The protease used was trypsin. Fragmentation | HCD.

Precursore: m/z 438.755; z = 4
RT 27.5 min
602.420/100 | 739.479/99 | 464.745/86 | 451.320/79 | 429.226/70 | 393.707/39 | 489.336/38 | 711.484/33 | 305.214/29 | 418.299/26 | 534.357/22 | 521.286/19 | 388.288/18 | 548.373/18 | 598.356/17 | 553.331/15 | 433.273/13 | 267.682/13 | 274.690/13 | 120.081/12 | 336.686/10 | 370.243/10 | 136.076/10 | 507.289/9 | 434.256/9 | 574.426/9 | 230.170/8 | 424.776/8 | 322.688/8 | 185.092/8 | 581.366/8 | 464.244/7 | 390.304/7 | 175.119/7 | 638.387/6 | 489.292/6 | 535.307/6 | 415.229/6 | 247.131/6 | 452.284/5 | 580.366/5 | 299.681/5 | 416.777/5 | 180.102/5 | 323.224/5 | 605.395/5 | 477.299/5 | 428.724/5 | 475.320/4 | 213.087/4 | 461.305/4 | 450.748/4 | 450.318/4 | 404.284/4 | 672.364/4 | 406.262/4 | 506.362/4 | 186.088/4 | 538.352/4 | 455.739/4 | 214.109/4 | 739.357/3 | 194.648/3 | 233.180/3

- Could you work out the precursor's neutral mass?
  1750.991 Da, from (m/z − 1.00728) × 4.

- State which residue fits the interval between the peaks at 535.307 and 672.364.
  The residue mass of histidine (H) is 137.059, which matches the gap of 137.057.

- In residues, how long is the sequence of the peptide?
  The peptide is 10 residues long.

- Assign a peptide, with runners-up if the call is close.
  (tmtpro)-ETHNAAIIM(ox)K(tmtpro)
ID confidence: very strong

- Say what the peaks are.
  451.320 = y1, 598.356 = y2, 299.681 = y2^2+, 434.256 = b1, 535.307 = b2, 672.364 = b3, 336.686 = b3^2+, 393.707 = b4^2+, 429.226 = b5^2+, 464.745 = b6^2+, 521.286 = b7^2+, 534.357 = y2-64, 267.682 = y2-64^2+, 455.739 = b6-18^2+, 406.262 = a1, 305.214 = whole tag

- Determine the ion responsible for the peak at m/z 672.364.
  The peak at m/z 672.364 is assigned to b3, which represents the first 3 residues (ETH), charge 1+.

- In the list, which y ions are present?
  y1 and y2.